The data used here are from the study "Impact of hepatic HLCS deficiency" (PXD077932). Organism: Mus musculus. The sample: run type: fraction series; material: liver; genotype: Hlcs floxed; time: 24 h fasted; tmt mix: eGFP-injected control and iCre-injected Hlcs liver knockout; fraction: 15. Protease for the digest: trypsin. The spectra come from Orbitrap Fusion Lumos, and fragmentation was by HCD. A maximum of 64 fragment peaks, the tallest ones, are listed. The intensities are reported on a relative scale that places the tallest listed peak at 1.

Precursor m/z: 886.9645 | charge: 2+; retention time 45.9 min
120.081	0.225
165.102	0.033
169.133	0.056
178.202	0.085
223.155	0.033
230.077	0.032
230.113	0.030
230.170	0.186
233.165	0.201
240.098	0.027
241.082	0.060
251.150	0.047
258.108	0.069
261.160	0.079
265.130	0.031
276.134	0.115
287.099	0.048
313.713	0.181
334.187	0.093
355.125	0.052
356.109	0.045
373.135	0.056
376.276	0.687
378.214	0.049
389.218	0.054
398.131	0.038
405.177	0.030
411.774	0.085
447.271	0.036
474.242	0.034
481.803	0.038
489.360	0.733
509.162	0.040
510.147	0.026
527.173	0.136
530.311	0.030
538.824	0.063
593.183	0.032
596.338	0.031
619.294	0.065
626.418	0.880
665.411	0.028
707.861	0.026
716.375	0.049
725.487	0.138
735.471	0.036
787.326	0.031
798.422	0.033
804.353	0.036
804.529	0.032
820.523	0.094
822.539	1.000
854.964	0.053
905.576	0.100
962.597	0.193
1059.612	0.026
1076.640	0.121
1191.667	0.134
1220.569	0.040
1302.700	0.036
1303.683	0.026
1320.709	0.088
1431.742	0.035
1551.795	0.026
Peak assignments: {"376.28": "y1", "489.36": "y2", "626.42": "y3", "725.49": "y4", "822.54": "y5", "261.16": "b2", "389.22": "b3", "804.35": "b7", "905.58": "y6-CH4SO", "962.60": "y7-CH4SO", "1076.64": "y8-CH4SO", "1191.67": "y9-CH4SO", "1320.71": "y10-CH4SO", "787.33": "b7-NH3", "1220.57": "b11-CH4SO", "233.17": "a2", "854.96": "precursor-CH4SO++", "223.16": "int(HL-CO)", "230.08": "int(DN)", "230.11": "int(QE-CO)", "240.10": "int(QE-H2O)", "251.15": "int(HL)", "258.11": "int(QE)", "276.13": "int(FQ)", "287.10": "int(DNG)", "334.19": "int(PVH)", "355.13": "int(QED-H2O)", "373.14": "int(QED)", "405.18": "int(FQE)", "447.27": "int(PVHL)", "120.08": "F immonium", "230.17": "tag ion"}
First choice: LFQEDNGM(+15.99)PVHLK(+229.16) (prob. 0.99)
Calculated monoisotopic mass: 1771.9130 Da | Error: +0.8 ppm | Share of listed intensity explained: 78% | Cleavages seen: 8 of 12 | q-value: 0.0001 | Species: Mus musculus | Neutral mass: 1771.914 Da | Residues the ladder does not order: L1-F2, E4-G7